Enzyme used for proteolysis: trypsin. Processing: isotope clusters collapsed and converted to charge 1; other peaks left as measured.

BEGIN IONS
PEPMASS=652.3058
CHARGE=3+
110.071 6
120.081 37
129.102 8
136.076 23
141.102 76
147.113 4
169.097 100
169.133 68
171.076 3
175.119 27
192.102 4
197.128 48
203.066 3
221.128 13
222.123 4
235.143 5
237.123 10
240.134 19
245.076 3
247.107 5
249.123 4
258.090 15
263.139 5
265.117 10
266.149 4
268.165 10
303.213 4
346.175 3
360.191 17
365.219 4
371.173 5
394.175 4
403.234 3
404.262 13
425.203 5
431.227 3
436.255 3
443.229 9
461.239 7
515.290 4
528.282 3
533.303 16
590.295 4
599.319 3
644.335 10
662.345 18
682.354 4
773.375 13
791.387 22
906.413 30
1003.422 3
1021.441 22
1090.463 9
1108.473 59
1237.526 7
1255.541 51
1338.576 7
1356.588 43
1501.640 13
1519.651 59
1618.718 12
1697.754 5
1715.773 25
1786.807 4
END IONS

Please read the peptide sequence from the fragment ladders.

The precursor appears at m/z 652.3058 with charge 3+; its neutral mass is 1953.896 Da.

From the C-terminus, the y series, with water plus one proton (19.018) as its origin:
y1 175.119: +156.101 = R
y2 303.213: +128.094 = K
y3 404.262: +101.049 = T
y4 533.303: +129.041 = E
y5 662.345: +129.042 = E
y6 791.387: +129.042 = E
y7 906.413: +115.026 = D
y8 1021.441: +115.028 = D
y9 1108.473: +87.032 = S
y10 1255.541: +147.068 = F
y11 1356.588: +101.047 = T
y12 1519.651: +163.063 = Y
y13 1618.718: +99.067 = V
y14 1715.773: +97.055 = P
y15 1786.807: +71.034 = A
From the final y ion to the whole peptide (MH+): 168.10 = a mass that would fit A + P

b ions read from the N-terminal end; the starting point is a proton (1.007):
b2 169.097: +168.090 = a mass that would fit A + P
b3 240.134: +71.037 = A
b5 436.255: +196.121 = a mass that would fit P + V
b6 599.319: +163.064 = Y

Combined: <gap 168.090>APVYTFSDDEEETKR. These steps give only the mass of each gap.

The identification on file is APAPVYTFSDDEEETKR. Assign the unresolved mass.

AP weighs 168.090, for the gap of 168.090.
Whole peptide: calculated 1953.896 Da, measured 1953.896.

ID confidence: 0.99
Marked peaks: 169.097 b2+; 141.102 a2+; 169.133 internal PV-CO; 1108.473 y9+; 1519.651 y12+; 1255.541 y10+; 197.128 internal PV; 1356.588 y11+; 120.081 imm F; 906.413 y7+; 175.119 y1+; 1715.773 y14+; 136.076 imm Y; 1021.441 y8+; 791.387 y6+; 240.134 b3+; 662.345 y5+; 360.191 internal PVY; 533.303 y4+; 773.375 y6-H2O+; 404.262 y3+; 1501.640 y12-H2O+; 221.128 internal TF-CO; 1618.718 y13+; 265.117 internal YT; 237.123 internal YT-CO; 644.335 y5-H2O+; 268.165 internal APV; 1090.463 y9-H2O+; 461.239 internal PVYT; 1338.576 y11-H2O+; 1237.526 y10-H2O+; 247.107 internal YT-H2O; 235.143 internal VY-CO; 1697.754 y14-H2O+; 263.139 internal VY; 682.354 b7-H2O+; 222.123 b3-H2O+; 266.149 internal PAP; 249.123 internal TF; 365.219 internal PAPV; 303.213 y2+; 1786.807 y15+; 515.290 y4-H2O+; 431.227 internal APVY; 436.255 b5+; 599.319 b6+; 1003.422 y8-H2O+; 203.066 internal SD; 528.282 internal PAPVY; 245.076 internal DE